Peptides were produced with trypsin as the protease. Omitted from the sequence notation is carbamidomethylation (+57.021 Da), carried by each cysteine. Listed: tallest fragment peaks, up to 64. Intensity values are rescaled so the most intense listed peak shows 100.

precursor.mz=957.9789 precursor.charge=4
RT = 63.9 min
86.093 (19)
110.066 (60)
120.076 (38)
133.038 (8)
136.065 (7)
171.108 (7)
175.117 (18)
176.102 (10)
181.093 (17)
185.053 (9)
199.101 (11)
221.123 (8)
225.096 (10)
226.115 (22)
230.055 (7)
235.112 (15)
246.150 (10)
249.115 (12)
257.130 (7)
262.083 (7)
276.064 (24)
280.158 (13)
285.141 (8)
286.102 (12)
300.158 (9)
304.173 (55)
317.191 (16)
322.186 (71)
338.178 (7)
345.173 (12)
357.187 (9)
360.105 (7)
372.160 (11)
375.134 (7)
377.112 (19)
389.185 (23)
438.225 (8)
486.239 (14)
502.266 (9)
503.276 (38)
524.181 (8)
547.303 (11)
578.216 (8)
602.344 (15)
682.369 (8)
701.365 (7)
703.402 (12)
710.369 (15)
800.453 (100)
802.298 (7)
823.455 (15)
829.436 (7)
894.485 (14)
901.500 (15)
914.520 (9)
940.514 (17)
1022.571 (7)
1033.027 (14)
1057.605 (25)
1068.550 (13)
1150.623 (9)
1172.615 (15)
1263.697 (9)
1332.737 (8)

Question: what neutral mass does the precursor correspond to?
Evaluating 4 × (m/z − 1.00728) gives 3827.886 Da.

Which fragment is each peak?
y1 175.117, int SH 225.096, y2 246.150, int QQ 257.130, int CD 276.064, int HF 285.141, y3-NH3 300.158, b3-H2O 304.173, y3 317.191, b3 322.186, int DED 360.105, int CDV 375.134, int TCD 377.112, int PQY 389.185, y4-NH3 486.239, int PQYL 502.266, y4 503.276, int FTCD 524.181, b5 547.303, y5 602.344, a6 682.369, int PQYLAQ 701.365, y6 703.402, b6 710.369, y7 800.453, b7 823.455, b8 894.485, y8 901.500, y9-H2O 940.514, b9 1022.571, b18(2+) 1033.027, y10 1057.605, b19(2+) 1068.550, b10 1150.623, y11 1172.615, b11 1263.697, b12-H2O 1332.737

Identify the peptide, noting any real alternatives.
AIHPQYLAQQISHFADEDAIFTCDVGTPTVWAAR (confidence 99%)

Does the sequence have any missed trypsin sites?
No, none.